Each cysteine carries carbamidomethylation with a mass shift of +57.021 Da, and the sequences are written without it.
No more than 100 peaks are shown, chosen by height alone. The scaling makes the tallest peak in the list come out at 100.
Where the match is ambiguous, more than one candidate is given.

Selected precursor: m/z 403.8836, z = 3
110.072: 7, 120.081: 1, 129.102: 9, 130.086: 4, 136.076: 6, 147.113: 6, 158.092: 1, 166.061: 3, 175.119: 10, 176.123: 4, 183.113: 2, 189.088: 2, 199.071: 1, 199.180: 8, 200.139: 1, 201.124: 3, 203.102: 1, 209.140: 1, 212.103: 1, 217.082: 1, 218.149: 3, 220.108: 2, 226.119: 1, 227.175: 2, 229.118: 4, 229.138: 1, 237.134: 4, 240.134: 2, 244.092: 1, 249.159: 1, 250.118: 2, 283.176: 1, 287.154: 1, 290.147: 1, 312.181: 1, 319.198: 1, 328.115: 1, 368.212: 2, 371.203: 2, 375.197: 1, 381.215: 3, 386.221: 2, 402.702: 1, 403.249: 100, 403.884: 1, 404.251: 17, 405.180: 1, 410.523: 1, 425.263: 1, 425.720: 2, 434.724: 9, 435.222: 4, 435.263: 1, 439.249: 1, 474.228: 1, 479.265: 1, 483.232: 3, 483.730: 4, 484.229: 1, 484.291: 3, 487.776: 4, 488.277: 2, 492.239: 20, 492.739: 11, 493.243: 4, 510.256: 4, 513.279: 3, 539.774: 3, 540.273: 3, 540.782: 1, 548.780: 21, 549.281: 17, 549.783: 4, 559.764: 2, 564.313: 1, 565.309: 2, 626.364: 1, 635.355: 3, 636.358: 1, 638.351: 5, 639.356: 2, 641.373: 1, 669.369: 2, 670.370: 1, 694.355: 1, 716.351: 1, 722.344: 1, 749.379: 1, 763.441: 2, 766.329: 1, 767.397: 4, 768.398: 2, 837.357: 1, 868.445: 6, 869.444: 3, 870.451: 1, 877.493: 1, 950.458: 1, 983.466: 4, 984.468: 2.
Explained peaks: y1-H2O 129.102, y1-NH3 130.086, immonium Y 136.076, y1 147.113, internal DT-CO 189.088, internal DT-H2O 199.071, a2 199.180, y2-H2O 200.139, y2-NH3 201.124, internal DT 217.082, y2 218.149, b2 227.175, internal LD 229.118, y6-H2O²⁺ 375.197, y3 381.215, precursor³⁺ 403.884, y7-H2O²⁺ 425.720, y7²⁺ 434.724, y7²⁺+i 435.222, y8-H2O²⁺ 483.232, y8-NH3²⁺ 483.730, y8-NH3²⁺+i 484.229, y8²⁺ 492.239, y8²⁺+i 492.739, y8²⁺+2i 493.243, y4 510.256, y9-H2O²⁺ 539.774, y9-H2O²⁺+i 540.273, y9²⁺ 548.780, y9²⁺+i 549.281, y9²⁺+2i 549.783, y5 638.351, y5+i 639.356, y6-H2O 749.379, y6 767.397, y6+i 768.398, y7 868.445, y7+i 869.444, y7+2i 870.451, y8 983.466, y8+i 984.468
Top candidate: ILDTEKEYAK
P(correct): 0.99
Modified residues: none
Protein: Rho guanine nucleotide exchange factor 6 (ARHGEF6, Q15052)
Position in protein: 249-258
Neutral mass: 1208.629 Da

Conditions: The sample was prepared from Homo sapiens. The technique used to fragment the peptides was HCD.